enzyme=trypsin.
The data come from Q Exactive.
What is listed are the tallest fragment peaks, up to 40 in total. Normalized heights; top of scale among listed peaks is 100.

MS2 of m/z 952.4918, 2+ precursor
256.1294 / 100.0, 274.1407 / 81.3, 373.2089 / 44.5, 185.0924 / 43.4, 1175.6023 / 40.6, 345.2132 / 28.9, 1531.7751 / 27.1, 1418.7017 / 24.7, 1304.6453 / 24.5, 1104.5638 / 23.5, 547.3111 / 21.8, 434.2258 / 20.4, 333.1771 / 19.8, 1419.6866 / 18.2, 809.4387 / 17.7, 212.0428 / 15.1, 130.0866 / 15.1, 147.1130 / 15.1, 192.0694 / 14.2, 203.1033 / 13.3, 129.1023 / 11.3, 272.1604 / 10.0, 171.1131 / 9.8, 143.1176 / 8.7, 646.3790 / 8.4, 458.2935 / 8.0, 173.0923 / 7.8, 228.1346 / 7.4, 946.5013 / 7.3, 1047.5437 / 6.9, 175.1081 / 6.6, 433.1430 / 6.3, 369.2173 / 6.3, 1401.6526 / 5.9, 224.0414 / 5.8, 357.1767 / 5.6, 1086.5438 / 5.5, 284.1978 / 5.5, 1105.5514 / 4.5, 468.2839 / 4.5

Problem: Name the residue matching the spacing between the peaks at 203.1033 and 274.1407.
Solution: A gap of 71.0374 fits alanine (A), residue mass 71.0371.

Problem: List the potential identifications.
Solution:
  TTAVLNEAGTHYVLTGEK (0.99)

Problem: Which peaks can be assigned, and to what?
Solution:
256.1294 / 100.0 [b3-18], 274.1407 / 81.3 [b3], 373.2089 / 44.5 [b4], 185.0924 / 43.4 [b2-18], 1175.6023 / 40.6 [y11], 345.2132 / 28.9 [a4], 1531.7751 / 27.1 [y14], 1418.7017 / 24.7 [y13], 1304.6453 / 24.5 [y12], 1104.5638 / 23.5 [y10], 547.3111 / 21.8 [y5], 434.2258 / 20.4 [y4], 333.1771 / 19.8 [y3], 1419.6866 / 18.2 [unassigned], 809.4387 / 17.7 [y7], 212.0428 / 15.1 [unassigned], 130.0866 / 15.1 [y1-17], 147.1130 / 15.1 [y1], 192.0694 / 14.2 [unassigned], 203.1033 / 13.3 [b2], 129.1023 / 11.3 [y1-18], 272.1604 / 10.0 [TAV internal], 171.1131 / 9.8 [AV internal], 143.1176 / 8.7 [AV-28 internal], 646.3790 / 8.4 [y6], 458.2935 / 8.0 [unassigned], 173.0923 / 7.8 [TA internal], 228.1346 / 7.4 [LN internal], 946.5013 / 7.3 [y8], 1047.5437 / 6.9 [y9], 175.1081 / 6.6 [a2], 433.1430 / 6.3 [unassigned], 369.2173 / 6.3 [unassigned], 1401.6526 / 5.9 [y13-17], 224.0414 / 5.8 [unassigned], 357.1767 / 5.6 [LNE internal], 1086.5438 / 5.5 [unassigned], 284.1978 / 5.5 [AVL internal], 1105.5514 / 4.5 [unassigned], 468.2839 / 4.5 [b5-18]

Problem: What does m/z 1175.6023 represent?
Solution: Assignment for m/z 1175.6023: y11, i.e. the last 11 residues (AGTHYVLTGEK), charge 1+.

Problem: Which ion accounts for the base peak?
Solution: m/z 256.1294 represents b3-18, namely the first 3 residues (TTA), charge 1+ after loss of water.

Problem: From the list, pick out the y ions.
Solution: y1, y3, y4, y5, y6, y7, y8, y9, y10, y11, y12, y13 and y14.